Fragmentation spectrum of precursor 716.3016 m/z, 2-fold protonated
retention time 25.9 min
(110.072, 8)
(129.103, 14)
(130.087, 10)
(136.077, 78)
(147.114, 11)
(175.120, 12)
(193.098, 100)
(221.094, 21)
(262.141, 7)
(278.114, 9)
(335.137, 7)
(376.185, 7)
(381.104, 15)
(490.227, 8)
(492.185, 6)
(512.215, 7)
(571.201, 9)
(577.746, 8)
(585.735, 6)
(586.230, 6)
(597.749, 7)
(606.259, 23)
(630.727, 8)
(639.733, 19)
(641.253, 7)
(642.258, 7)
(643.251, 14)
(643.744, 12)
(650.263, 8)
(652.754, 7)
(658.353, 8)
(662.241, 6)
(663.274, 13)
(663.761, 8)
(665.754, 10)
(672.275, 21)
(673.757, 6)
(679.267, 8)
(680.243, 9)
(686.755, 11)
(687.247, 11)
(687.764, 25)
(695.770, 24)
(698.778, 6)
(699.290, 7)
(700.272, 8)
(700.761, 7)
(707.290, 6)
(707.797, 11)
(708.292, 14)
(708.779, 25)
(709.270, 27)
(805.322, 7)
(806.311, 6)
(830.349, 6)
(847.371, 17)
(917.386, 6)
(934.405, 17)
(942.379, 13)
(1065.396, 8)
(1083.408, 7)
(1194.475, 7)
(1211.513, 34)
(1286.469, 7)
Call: unidentified
Measured neutral mass: 1430.589 Da

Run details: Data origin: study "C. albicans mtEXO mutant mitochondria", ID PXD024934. The origin of the sample is Candida albicans. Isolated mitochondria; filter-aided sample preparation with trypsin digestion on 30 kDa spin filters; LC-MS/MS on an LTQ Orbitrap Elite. Experimental condition: material: isolated mitochondria; extract: FASP trypsin digest. Digestion was done with trypsin. Acquired on LTQ Orbitrap Elite with HCD.